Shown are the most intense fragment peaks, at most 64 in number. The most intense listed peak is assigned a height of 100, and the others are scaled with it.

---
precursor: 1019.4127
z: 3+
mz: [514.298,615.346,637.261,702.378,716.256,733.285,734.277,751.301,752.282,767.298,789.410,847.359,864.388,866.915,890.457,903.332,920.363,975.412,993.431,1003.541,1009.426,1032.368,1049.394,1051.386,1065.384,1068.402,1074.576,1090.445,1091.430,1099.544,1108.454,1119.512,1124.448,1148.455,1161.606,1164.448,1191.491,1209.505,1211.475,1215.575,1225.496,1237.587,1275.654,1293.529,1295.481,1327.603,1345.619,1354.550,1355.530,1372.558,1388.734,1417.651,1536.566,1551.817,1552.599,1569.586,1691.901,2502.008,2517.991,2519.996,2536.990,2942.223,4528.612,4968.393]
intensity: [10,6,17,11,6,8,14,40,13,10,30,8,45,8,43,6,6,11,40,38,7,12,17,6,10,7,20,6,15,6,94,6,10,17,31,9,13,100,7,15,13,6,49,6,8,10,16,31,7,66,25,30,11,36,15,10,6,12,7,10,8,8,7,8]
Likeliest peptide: MMNQPM(ox)STM(ox)NEEEVYTDEINSEDMR
Probability: 25%
Not ruled out: MM(ox)NQPM(ox)STMNEEEVYTDEINSEDMR (prob. 20%); MM(ox)NQPMSTM(ox)NEEEVYTDEINSEDMR (prob. 20%); M(ox)M(ox)NQPMSTMNEEEVYTDEINSEDMR (prob. 10%)
The site of the modification is ambiguous.
Measured neutral mass: 3055.216 Da
Labelled peaks under the best match: y5 = 637.261, y6 = 751.301, y7 = 864.388, y8 = 993.431, y9 = 1108.454, y10 = 1209.505, y11 = 1372.558, y6-NH3 = 734.277, y7-NH3 = 847.359, y8-H2O = 975.412, y9-H2O = 1090.445, y9-NH3 = 1091.430, y10-H2O = 1191.491, y11-H2O = 1354.550, y11-NH3 = 1355.530

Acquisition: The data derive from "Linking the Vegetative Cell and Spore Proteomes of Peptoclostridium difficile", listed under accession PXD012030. The sample was prepared from Clostridioides difficile 630. Experimental condition: strain: 630; method: 15N metabolic labelling; ZIC-HILIC fractionation; nanoLC FT-ICR MS/MS. Digestion of the proteins employed trypsin.